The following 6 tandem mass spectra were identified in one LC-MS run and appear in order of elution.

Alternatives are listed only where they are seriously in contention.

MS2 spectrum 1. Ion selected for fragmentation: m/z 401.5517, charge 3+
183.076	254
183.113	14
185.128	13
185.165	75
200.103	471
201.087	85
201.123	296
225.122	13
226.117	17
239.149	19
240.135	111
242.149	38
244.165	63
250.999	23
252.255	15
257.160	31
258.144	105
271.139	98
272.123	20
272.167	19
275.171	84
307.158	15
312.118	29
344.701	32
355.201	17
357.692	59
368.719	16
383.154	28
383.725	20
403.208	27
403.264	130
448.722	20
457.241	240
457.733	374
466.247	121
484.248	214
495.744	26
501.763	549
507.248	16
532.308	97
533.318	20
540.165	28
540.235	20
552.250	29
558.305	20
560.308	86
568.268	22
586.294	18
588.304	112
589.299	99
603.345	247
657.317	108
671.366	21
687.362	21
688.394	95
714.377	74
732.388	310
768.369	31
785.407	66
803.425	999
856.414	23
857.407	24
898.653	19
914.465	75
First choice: SLAQAEAEKQK
Estimated probability: 0.99
Elemental formula: C50H87N15O19 | Monoisotopic mass: 1201.6303 Da | Source protein: Plectin (PLEC, Q15149) | Measured neutral mass: 1201.633 Da
Labelled peaks: 275.171 is y2 | 403.264 is y3 | 532.308 is y4 | 603.345 is y5 | 732.388 is y6 | 803.425 is y7 | 466.247 is y8(2+) | 501.763 is y9(2+) | 558.305 is y10(2+) | 201.123 is b2 | 257.160 is y2-18 | 258.144 is y2-17 | 714.377 is y6-18 | 357.692 is y6-18(2+) | 785.407 is y7-18 | 914.465 is y8-17 | 457.241 is y8-18(2+) | 457.733 is y8-17(2+) | 183.113 is b2-18 | 244.165 is a3 | 183.076 is AE-18 internal | 185.128 is LA internal | 200.103 is AQ internal | 201.087 is AE internal | 271.139 is AQA internal | 272.123 is AEA internal

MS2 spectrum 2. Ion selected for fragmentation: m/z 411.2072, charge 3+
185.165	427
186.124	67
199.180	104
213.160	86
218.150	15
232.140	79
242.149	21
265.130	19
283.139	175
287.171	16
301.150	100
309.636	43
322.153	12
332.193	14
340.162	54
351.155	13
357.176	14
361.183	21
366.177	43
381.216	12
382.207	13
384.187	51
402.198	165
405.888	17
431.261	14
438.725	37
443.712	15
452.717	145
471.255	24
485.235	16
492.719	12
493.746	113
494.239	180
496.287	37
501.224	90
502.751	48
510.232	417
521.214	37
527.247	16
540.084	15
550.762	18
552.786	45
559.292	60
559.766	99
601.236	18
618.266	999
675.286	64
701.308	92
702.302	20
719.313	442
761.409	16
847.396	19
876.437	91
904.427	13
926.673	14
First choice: LVN[Deamidated]GKTPC[Carbamidomethyl]EGR
Estimated probability: 0.99
Elemental formula: C50H86N16O18S | Monoisotopic mass: 1230.6027 Da | Source protein: Scavenger receptor cysteine-rich type 1 protein M130 (CD163, Q86VB7) | Measured neutral mass: 1230.600 Da
Labelled peaks: 232.140 is y2 | 361.183 is y3 | 521.214 is y4 | 618.266 is y5 | 309.636 is y5(2+) | 719.313 is y6 | 904.427 is y8 | 452.717 is y8(2+) | 510.232 is y9(2+) | 559.766 is y10(2+) | 213.160 is b2 | 601.236 is y5-17 | 701.308 is y6-18 | 351.155 is y6-18(2+) | 443.712 is y8-18(2+) | 501.224 is y9-18(2+) | 550.762 is y10-18(2+) | 185.165 is a2 | 186.124 is GK internal | 287.171 is GKT internal | 301.150 is N[Deamidated]GK internal | 402.198 is N[Deamidated]GKT internal

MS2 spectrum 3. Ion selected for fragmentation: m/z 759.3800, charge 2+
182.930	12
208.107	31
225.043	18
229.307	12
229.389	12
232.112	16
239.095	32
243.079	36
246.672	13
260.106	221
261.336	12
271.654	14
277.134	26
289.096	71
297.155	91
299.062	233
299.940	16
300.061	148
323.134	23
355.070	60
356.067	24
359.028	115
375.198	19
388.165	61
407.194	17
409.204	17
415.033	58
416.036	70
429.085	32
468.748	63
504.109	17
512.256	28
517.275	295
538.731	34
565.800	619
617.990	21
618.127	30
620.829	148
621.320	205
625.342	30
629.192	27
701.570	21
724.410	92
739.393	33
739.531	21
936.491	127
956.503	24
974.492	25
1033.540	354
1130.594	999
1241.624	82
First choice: VC[Carbamidomethyl]QPPPDVLHAER
Estimated probability: 0.99
Elemental formula: C65H104N20O20S | Monoisotopic mass: 1516.7456 Da | Measured neutral mass: 1516.745 Da
Labelled peaks: 375.198 is y3 | 512.256 is y4 | 625.342 is y5 | 724.410 is y6 | 936.491 is y8 | 468.748 is y8(2+) | 1033.540 is y9 | 517.275 is y9(2+) | 1130.594 is y10 | 565.800 is y10(2+) | 260.106 is b2 | 388.165 is b3 | 1241.624 is y11-17 | 620.829 is y11-18(2+) | 621.320 is y11-17(2+) | 232.112 is a2 | 289.096 is C[Carbamidomethyl]Q internal | 407.194 is PPPD internal

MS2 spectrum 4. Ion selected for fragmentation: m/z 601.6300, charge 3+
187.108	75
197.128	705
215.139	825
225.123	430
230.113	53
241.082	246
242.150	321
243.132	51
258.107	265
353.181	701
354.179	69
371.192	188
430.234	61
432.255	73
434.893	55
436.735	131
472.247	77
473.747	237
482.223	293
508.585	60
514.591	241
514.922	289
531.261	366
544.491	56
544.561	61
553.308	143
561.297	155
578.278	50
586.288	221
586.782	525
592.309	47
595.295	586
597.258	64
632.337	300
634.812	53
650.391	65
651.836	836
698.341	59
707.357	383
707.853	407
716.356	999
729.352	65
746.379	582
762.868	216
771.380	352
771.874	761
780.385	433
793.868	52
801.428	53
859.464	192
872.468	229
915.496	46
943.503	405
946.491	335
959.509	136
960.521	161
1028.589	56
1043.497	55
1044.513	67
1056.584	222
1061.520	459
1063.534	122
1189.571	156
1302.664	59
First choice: ELQELQDSLNAEREK picked at isotope +1
Estimated probability: 0.90
Elemental formula: C74H124N22O30 | Monoisotopic mass: 1800.8854 Da | Source protein: Nucleoprotein TPR (TPR, P12270) | Measured neutral mass: 1801.868 Da (M+1 peak)
Labelled peaks: 432.255 is y3 | 561.297 is y4 | 632.337 is y5 | 746.379 is y6 | 859.464 is y7 | 430.234 is y7(2+) | 946.491 is y8 | 473.747 is y8(2+) | 1061.520 is y9 | 531.261 is y9(2+) | 1189.571 is y10 | 595.295 is y10(2+) | 1302.664 is y11 | 651.836 is y11(2+) | 716.356 is y12(2+) | 780.385 is y13(2+) | 243.132 is b2 | 371.192 is b3 | 729.352 is y6-17 | 586.288 is y10-18(2+) | 586.782 is y10-17(2+) | 707.357 is y12-18(2+) | 771.380 is y13-18(2+) | 771.874 is y13-17(2+) | 225.123 is b2-18 | 353.181 is b3-18 | 482.223 is b4-18 | 215.139 is a2 | 230.113 is QE-28 internal | 242.150 is LQ internal | 258.107 is QE internal | 707.853 is y12-18(2+) iso1

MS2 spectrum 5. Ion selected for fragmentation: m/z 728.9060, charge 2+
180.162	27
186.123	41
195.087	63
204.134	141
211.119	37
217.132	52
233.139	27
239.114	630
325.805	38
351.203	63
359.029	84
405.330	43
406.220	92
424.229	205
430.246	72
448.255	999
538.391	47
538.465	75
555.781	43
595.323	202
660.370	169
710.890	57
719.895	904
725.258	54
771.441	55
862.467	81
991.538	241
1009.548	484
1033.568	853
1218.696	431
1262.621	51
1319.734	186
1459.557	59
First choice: HTGKPLEVFPFGK
Estimated probability: 0.99
Elemental formula: C70H105N17O17 | Monoisotopic mass: 1455.7874 Da | Source protein: Complement receptor type 1 (CR1, P17927) | Measured neutral mass: 1455.797 Da
Labelled peaks: 204.134 is y2 | 351.203 is y3 | 448.255 is y4 | 595.323 is y5 | 1033.568 is y9 | 1218.696 is y11 | 1319.734 is y12 | 660.370 is y12(2+) | 239.114 is b2 | 424.229 is b4 | 862.467 is b8 | 1009.548 is b9 | 186.123 is y2-18 | 430.246 is y4-18 | 406.220 is b4-18 | 991.538 is b9-18 | 211.119 is a2 | 719.895 is p-18(2+)

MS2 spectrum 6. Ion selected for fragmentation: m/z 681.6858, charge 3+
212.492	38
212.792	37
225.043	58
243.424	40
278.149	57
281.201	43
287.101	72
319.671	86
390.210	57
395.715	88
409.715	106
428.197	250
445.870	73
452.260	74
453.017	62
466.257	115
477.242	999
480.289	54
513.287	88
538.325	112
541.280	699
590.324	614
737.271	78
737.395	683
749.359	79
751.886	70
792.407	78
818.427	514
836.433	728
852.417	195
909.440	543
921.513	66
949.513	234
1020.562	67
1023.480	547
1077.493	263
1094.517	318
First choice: IPC[Carbamidomethyl]GLPPTIANGDFISTNR
Estimated probability: 0.99
Elemental formula: C89H143N25O28S | Monoisotopic mass: 2042.0255 Da | Source protein: Complement receptor type 1 (CR1, P17927) | Measured neutral mass: 2042.036 Da
Labelled peaks: 390.210 is y3 | 477.242 is y4 | 590.324 is y5 | 737.395 is y6 | 852.417 is y7 | 909.440 is y8 | 1023.480 is y9 | 1094.517 is y10 | 751.886 is y14(2+) | 428.197 is b4 | 541.280 is b5 | 836.433 is b8 | 949.513 is b9 | 1020.562 is b10 | 1077.493 is y10-17 | 818.427 is b8-18 | 513.287 is a5 | 287.101 is NGD internal

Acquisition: Source species: Homo sapiens. Sample details: material: exosomes (extracellular vesicles) from AML blasts; clinical group: acute myeloid leukemia; method: LC-MS/MS, Q Exactive. Proteins were subjected to digestion with trypsin. Note that fragmentation was by HCD.